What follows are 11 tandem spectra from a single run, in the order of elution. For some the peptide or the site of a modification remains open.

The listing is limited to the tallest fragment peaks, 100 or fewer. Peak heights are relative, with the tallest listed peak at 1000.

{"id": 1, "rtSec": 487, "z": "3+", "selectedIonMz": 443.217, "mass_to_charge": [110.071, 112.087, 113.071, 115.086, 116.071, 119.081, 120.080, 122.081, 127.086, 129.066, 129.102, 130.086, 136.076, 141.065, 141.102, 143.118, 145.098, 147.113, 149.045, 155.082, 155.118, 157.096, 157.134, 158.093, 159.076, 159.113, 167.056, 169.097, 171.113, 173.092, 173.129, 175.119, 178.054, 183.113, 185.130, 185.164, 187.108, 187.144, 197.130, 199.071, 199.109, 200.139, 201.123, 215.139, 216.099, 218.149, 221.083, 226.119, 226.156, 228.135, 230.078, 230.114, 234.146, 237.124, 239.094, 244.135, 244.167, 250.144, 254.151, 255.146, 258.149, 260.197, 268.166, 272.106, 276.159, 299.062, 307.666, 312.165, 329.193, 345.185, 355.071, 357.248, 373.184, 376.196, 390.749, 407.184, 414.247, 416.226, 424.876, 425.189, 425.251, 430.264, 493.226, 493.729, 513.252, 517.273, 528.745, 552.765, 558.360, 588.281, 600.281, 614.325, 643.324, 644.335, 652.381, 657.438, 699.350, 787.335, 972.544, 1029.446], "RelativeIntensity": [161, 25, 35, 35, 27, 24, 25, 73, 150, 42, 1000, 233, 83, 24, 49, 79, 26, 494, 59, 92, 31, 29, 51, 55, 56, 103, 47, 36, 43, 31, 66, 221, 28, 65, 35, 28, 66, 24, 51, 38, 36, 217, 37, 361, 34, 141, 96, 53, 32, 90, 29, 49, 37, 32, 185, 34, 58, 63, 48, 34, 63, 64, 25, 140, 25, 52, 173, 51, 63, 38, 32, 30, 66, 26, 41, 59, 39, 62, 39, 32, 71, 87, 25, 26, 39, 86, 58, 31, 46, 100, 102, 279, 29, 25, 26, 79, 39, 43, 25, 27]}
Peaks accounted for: immonium H 110.071, immonium R-NH3 112.087, b_2-H2O+ 141.065, y_1-NH3+ 158.093, b_2+ 159.076, y_1+ 175.119, a_3+ 244.167, b_3-H2O+ 254.151, y_3+ 376.196, y_9++ 493.226, y_9++ isotope 493.729, y_4+ 513.252, y_10++ 528.745, y_5+ 600.281, y_6+ 699.350
Potential peptides:
- GTLAGN(+0.98)NVSHSNR, 0.45
- GTLAGNN(+0.98)VSHSNR, 0.45

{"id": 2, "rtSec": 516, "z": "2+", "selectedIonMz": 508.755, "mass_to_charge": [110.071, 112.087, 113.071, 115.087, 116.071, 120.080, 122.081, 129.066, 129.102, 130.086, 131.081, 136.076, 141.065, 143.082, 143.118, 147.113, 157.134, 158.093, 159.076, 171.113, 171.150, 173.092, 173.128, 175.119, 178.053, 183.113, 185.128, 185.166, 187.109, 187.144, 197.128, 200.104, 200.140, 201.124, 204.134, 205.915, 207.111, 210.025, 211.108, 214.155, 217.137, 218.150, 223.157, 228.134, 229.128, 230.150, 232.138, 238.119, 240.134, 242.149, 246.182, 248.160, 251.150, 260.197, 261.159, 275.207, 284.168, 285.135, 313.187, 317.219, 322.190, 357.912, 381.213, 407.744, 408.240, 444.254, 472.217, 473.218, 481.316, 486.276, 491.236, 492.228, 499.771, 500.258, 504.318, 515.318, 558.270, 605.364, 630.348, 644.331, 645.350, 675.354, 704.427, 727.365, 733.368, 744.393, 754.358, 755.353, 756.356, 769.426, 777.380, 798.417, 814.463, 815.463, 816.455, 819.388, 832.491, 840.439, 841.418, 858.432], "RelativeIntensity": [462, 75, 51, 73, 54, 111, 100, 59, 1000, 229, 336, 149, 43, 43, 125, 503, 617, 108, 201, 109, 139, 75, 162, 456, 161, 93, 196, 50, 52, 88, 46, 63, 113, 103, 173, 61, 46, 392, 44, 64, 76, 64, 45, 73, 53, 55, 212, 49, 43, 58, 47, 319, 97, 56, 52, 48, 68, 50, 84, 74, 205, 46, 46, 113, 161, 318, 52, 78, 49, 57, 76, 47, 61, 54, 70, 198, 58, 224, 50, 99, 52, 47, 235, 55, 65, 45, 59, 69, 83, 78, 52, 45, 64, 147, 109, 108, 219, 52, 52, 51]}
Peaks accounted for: y_1-H2O+ 129.102, y_1-NH3+ 130.086, a_2+ 131.081, b_2-H2O+ 141.065, y_1+ 147.113, b_2+ 159.076, y_2-NH3+ 187.109, y_2+ 204.134, y_3+ 317.219, y_5+ 515.318, y_6+ 630.348, y_7-NH3+ 727.365, y_7+ 744.393, y_8+ 858.432
Potential peptides:
- SANNDPTIGK, 0.99
Modifications: none
Share of listed intensity explained: 24%

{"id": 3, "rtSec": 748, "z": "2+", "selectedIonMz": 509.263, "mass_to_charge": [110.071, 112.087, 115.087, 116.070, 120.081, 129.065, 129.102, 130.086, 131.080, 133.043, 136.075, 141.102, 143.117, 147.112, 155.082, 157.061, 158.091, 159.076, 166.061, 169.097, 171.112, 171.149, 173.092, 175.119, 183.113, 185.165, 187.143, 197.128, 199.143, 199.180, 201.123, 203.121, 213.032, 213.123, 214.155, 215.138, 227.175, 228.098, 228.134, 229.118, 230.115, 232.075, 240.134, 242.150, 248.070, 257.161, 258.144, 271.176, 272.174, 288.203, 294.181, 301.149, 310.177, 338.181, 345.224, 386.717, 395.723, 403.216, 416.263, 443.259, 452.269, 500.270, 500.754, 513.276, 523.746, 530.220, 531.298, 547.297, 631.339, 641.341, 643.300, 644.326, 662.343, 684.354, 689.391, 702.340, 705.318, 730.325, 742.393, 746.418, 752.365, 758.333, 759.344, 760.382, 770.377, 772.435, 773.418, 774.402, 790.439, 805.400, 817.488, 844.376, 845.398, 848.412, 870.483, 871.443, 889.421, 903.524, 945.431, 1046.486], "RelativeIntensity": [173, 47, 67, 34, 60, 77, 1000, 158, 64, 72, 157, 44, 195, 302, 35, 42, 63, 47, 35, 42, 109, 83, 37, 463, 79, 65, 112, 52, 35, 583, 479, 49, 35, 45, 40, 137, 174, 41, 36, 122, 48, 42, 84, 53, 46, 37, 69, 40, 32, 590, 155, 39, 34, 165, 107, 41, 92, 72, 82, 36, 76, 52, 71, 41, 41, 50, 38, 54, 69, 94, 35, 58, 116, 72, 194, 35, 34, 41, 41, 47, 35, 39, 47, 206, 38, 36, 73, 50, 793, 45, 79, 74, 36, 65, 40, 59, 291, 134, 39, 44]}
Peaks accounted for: immonium R-NH3 112.087, y_1-NH3+ 158.091, y_1+ 175.119, b_2-H2O+ 240.134, b_2+ 258.144, y_2-NH3+ 271.176, y_2+ 288.203, precursor-NH3++ 500.754, y_5+ 631.339, b_6+ 730.325, y_6+ 760.382, y_7+ 889.421
Potential peptides:
- KEEEVDLR, 0.98
Modifications: none
Share of listed intensity explained: 19%

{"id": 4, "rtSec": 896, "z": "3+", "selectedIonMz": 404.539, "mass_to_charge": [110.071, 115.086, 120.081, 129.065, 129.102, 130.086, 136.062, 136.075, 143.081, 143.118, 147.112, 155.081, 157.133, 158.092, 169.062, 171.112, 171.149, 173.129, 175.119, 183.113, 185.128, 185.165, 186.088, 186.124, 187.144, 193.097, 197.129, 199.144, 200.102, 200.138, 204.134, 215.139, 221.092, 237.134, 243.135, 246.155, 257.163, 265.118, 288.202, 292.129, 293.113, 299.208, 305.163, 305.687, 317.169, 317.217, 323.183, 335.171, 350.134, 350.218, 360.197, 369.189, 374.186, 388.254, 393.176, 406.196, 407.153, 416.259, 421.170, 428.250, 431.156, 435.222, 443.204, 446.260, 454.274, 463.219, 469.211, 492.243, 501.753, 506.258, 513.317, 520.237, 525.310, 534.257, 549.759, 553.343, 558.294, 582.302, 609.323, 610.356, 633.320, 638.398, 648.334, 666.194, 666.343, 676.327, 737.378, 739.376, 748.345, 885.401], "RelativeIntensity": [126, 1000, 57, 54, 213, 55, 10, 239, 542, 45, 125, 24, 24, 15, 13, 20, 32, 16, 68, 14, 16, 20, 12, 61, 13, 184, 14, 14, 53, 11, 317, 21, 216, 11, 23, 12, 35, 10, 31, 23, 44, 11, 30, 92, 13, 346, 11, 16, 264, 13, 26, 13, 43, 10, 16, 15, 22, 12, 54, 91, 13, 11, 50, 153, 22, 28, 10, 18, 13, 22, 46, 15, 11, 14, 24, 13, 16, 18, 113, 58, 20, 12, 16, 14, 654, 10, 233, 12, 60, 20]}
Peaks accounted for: immonium H 110.071, a_2+ 143.118, y_1-NH3+ 158.092, b_2+ 171.112, y_1+ 175.119, a_3+ 200.138, y_2+ 288.202, y_7++ 443.204, y_10++ 549.759, y_5+ 633.320, y_6+ 748.345, y_7+ 885.401
Potential peptides:
- LGGVHDESEIR, 0.85
Modifications: none
Share of listed intensity explained: 7%

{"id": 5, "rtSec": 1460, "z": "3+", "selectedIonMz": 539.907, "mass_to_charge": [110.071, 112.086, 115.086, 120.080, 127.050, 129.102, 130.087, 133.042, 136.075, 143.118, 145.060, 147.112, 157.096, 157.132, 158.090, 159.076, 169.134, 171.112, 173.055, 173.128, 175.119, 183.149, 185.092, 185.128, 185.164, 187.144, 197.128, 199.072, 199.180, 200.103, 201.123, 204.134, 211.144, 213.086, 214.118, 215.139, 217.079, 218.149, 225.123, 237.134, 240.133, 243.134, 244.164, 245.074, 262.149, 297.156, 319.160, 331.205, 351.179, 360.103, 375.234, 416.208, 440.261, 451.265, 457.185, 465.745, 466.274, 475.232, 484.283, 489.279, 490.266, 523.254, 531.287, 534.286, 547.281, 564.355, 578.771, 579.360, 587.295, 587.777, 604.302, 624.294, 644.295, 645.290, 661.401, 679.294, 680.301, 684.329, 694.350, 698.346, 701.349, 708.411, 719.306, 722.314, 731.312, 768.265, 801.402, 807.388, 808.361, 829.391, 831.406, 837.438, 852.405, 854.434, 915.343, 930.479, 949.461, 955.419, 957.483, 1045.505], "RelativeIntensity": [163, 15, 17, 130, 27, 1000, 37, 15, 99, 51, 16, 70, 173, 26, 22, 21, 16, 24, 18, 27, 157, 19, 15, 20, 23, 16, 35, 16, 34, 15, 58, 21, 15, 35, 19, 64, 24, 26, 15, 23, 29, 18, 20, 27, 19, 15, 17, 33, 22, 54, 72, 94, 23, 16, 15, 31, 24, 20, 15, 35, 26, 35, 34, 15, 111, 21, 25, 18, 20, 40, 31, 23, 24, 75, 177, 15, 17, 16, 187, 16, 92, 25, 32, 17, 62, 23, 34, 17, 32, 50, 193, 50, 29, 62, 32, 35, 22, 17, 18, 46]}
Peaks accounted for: immonium H 110.071, immonium R-NH3 112.086, immonium F 120.080, a_2+ 129.102, int(GD-CO) 145.060, b_2+ 157.096, y_1-NH3+ 158.090, int(GD) 173.055, int(TV-CO) 173.128, y_1+ 175.119, int(DT-H2O) 199.072, int(TV) 201.123, b_3+ 214.118, int(DT) 217.079, int(VH) 237.134, int(N(+0.98)E) 245.074, int(DN(+0.98)E) 360.103, y_3+ 375.234, y_7++ 416.208, int(HFGD) 457.185, y_8++ 465.745, y_4+ 490.266, y_9++ 523.254, y_5+ 547.281, y_10-H2O++ 578.771, y_10++ 587.777, y_11++ 645.290, y_6+ 694.350, y_13++ 731.312, y_7+ 831.406, y_8+ 930.479, y_9+ 1045.505
Potential peptides:
- GVGDN(+0.98)EDVHFGDTVR, 0.99
Modifications: deamidation on N5
Share of listed intensity explained: 59%

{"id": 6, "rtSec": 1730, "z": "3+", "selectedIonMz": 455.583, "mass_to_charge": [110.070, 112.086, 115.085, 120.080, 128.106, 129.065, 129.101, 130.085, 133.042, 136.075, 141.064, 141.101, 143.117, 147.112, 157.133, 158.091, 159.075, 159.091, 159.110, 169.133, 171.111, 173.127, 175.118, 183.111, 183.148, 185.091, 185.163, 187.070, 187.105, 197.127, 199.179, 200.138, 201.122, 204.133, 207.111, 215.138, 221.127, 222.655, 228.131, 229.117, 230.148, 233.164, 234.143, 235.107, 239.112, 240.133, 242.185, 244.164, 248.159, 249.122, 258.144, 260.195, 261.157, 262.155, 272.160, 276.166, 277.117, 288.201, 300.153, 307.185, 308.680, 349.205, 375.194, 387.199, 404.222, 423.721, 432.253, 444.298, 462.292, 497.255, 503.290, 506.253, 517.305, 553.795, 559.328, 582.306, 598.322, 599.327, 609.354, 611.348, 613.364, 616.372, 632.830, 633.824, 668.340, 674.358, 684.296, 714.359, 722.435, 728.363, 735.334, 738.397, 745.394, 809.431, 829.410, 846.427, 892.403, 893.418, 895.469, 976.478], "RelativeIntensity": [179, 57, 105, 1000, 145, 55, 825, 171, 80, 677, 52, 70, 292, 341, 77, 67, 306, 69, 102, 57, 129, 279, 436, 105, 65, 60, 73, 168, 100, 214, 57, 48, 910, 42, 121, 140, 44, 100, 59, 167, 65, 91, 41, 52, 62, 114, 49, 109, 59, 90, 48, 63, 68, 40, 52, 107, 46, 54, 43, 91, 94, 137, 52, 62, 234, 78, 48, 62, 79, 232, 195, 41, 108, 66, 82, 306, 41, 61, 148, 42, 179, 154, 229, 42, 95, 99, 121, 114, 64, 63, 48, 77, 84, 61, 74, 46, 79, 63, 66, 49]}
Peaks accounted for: immonium R-NH3 112.086, immonium F 120.080, y_1-NH3+ 158.091, a_2+ 173.127, y_1+ 175.118, b_2-H2O+ 183.111, b_2+ 201.122, y_3++ 222.655, a_3+ 230.148, b_3-H2O+ 240.133, b_3+ 258.144, int(TGI) 272.160, y_5++ 308.680, y_7++ 423.721, y_3+ 444.298, y_8++ 497.255, y_9++ 553.795, y_4+ 559.328, y_10++ 582.306, y_5-NH3+ 599.327, y_11++ 632.830, y_6-NH3+ 728.363, y_6+ 745.394, y_7-NH3+ 829.410, y_7+ 846.427, y_8-NH3+ 976.478
Potential peptides:
- VTGIFTEGDLRR selected as M+1, 0.99
Modifications: none
Share of listed intensity explained: 36%

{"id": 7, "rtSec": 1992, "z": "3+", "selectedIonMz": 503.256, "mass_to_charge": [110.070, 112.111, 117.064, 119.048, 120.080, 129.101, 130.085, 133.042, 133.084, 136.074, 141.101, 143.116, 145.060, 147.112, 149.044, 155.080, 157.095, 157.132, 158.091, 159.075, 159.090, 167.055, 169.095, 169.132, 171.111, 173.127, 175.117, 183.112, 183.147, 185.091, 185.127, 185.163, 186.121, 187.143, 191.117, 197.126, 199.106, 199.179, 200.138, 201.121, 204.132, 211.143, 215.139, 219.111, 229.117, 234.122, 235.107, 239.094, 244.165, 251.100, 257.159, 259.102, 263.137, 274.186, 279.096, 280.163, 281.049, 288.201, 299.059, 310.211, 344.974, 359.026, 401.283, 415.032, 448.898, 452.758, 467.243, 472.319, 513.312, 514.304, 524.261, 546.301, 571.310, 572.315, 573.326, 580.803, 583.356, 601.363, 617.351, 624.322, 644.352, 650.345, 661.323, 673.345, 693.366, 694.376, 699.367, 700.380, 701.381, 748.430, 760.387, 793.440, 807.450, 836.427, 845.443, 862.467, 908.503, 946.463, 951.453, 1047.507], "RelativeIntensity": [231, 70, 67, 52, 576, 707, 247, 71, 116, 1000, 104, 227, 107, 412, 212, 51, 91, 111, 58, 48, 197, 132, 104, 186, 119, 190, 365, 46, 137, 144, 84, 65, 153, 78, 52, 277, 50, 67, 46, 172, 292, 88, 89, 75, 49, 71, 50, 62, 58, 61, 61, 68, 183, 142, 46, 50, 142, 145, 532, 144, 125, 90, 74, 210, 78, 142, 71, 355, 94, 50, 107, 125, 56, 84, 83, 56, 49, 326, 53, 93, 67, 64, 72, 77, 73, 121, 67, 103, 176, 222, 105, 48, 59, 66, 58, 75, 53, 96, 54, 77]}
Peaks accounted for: y_1-H2O+ 129.101, y_1-NH3+ 130.085, immonium Y 136.074, y_1+ 147.112, immonium W 159.090, y_2-H2O+ 200.138, y_2-NH3+ 201.121, y_3-H2O+ 257.159, y_12+++ 448.898, y_9++ 524.261, y_5+ 546.301, y_10++ 580.803, y_11++ 624.322, y_6+ 661.323, y_7+ 760.387, y_8+ 946.463, y_9+ 1047.507
Potential peptides:
- YPSLTWVDRN(+0.98)GAK, 0.95
Modifications: deamidation on N10
Share of listed intensity explained: 27%

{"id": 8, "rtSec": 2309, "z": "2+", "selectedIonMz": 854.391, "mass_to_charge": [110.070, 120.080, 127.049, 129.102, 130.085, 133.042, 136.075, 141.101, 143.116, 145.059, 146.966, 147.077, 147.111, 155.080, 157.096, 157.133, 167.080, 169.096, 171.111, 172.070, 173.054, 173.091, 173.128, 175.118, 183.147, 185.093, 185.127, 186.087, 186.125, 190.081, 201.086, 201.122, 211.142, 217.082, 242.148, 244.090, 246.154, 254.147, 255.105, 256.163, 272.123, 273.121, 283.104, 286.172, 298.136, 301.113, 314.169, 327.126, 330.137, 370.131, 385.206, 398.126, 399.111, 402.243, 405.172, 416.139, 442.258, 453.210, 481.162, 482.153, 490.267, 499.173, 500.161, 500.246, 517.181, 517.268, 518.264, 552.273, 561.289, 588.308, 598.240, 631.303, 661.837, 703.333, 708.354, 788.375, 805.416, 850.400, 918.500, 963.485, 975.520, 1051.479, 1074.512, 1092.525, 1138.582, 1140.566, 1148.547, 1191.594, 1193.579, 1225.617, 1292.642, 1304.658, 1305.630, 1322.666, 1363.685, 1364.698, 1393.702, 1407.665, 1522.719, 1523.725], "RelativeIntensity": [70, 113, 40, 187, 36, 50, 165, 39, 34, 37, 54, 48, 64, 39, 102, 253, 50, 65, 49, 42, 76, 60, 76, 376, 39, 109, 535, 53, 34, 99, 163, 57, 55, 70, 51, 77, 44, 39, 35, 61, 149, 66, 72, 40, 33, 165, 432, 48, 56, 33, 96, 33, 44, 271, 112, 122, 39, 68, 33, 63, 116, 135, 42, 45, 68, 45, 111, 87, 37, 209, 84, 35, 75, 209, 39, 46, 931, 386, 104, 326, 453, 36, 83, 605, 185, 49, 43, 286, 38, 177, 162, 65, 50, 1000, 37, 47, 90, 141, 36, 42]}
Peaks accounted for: immonium F 120.080, a_2+ 145.059, b_2+ 173.054, y_1+ 175.118, int(ADG) 244.090, y_2+ 246.154, int(DGV) 272.123, a_3+ 273.121, b_3-H2O+ 283.104, b_3+ 301.113, b_4-H2O+ 398.126, b_4-NH3+ 399.111, y_4+ 402.243, b_4+ 416.139, b_5-H2O+ 499.173, b_5-NH3+ 500.161, y_5-NH3+ 500.246, b_5+ 517.181, y_5+ 517.268, y_6+ 588.308, b_6-H2O+ 598.240, y_7+ 703.333, y_8+ 850.400, y_9+ 963.485, y_10-H2O+ 1074.512, y_10+ 1092.525, y_11+ 1191.594, y_12+ 1292.642, y_13+ 1407.665
Potential peptides:
- N(+0.98)GQDTVELFDADGVAR, 0.95
Modifications: deamidation on N1
Share of listed intensity explained: 36%

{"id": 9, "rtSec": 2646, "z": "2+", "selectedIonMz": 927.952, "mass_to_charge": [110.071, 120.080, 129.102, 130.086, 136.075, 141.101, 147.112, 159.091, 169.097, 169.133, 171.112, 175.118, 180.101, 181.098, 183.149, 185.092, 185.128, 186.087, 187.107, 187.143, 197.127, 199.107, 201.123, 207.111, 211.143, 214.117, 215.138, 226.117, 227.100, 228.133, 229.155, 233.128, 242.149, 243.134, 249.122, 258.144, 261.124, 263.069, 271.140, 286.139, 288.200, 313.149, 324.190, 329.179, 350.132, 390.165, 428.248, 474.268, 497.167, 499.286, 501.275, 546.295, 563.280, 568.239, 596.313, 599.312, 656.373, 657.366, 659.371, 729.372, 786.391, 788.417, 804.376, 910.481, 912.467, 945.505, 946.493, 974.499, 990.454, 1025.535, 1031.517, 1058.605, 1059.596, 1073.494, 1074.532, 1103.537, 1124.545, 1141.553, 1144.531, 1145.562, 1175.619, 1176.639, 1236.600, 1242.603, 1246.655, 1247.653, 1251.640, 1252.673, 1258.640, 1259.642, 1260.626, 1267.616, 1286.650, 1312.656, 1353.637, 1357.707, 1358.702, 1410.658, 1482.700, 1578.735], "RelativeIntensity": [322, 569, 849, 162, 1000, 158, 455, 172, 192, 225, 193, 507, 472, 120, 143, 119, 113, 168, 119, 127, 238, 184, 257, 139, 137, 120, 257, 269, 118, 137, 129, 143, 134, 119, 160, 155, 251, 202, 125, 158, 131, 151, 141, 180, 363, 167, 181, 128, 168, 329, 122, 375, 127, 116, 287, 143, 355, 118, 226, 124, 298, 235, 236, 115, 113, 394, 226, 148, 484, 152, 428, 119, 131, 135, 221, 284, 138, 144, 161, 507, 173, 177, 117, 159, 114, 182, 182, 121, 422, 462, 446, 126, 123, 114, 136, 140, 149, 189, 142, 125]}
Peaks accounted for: immonium Y 136.075, immonium W 159.091, y_1+ 175.118, a_2+ 207.111, int(IGG) 228.133, int(GSI) 258.144, y_2+ 288.200, b_3+ 350.132, b_4+ 497.167, y_6+ 546.295, y_7+ 659.371, y_8+ 788.417, y_9+ 974.499, y_10+ 1031.517, y_11+ 1145.562, y_12+ 1258.640, y_12+ isotope 1259.642, y_13+ 1357.707, y_13+ isotope 1358.702
Potential peptides:
- AYDM(+15.99)VLNGWEIGGGSIR selected as M+1, 0.99
Modifications: oxidation on M4
Share of listed intensity explained: 27%

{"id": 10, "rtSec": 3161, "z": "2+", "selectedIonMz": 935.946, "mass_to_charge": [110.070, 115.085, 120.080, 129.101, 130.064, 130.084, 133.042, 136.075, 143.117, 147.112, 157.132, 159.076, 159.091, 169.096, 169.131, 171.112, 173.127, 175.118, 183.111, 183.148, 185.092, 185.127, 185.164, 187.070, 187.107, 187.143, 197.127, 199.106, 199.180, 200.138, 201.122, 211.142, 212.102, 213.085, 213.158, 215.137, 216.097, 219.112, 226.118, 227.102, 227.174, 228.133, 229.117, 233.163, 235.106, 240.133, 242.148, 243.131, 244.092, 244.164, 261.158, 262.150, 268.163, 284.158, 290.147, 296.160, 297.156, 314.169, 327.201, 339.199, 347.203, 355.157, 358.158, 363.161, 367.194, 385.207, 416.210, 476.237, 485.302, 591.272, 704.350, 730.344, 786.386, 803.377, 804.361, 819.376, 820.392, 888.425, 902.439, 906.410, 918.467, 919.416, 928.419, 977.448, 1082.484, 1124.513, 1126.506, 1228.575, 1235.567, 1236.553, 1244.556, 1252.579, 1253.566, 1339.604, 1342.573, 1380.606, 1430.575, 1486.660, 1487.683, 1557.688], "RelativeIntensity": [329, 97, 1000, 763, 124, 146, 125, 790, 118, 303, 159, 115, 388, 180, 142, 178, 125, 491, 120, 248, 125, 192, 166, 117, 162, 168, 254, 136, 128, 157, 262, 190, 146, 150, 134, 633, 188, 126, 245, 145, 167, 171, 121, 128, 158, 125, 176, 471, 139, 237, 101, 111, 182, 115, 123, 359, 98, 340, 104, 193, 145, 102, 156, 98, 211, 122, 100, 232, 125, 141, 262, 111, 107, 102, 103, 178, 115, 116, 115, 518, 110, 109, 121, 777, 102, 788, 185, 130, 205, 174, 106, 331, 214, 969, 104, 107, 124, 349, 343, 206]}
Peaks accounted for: no ion series assigned
Potential peptides: not identified

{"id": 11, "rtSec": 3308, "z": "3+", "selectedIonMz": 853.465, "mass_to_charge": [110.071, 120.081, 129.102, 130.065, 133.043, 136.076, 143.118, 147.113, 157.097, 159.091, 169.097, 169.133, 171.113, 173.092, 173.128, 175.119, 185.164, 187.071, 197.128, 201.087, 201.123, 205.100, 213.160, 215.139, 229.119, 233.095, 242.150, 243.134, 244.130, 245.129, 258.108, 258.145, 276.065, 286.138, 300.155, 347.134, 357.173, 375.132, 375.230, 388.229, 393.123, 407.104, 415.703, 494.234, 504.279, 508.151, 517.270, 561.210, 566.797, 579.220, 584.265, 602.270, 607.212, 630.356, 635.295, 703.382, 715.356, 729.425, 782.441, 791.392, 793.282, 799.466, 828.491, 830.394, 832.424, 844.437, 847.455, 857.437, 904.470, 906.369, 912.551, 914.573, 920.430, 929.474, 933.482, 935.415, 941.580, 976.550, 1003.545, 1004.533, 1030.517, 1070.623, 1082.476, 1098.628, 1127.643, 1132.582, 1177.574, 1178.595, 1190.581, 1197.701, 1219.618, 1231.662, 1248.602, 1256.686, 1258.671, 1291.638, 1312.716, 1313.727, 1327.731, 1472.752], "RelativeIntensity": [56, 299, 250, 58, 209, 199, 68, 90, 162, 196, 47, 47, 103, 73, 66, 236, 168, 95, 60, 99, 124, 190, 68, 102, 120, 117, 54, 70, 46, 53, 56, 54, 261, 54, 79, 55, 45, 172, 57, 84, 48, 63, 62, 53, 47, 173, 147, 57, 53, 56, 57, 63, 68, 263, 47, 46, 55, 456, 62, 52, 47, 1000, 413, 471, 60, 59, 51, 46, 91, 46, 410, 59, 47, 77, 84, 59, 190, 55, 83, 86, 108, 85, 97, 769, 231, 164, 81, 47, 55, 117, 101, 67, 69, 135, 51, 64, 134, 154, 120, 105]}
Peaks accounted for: no ion series assigned
Potential peptides: unknown

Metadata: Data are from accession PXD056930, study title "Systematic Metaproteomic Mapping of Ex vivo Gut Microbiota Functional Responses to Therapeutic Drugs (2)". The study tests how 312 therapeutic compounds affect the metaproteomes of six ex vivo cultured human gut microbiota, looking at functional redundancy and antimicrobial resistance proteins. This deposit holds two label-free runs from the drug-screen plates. Conditions of this sample: organism: human gut metagenome; material: feces (ex vivo cultured gut microbiota). Digestion: trypsin. Measured on Orbitrap Exploris 480 (HCD).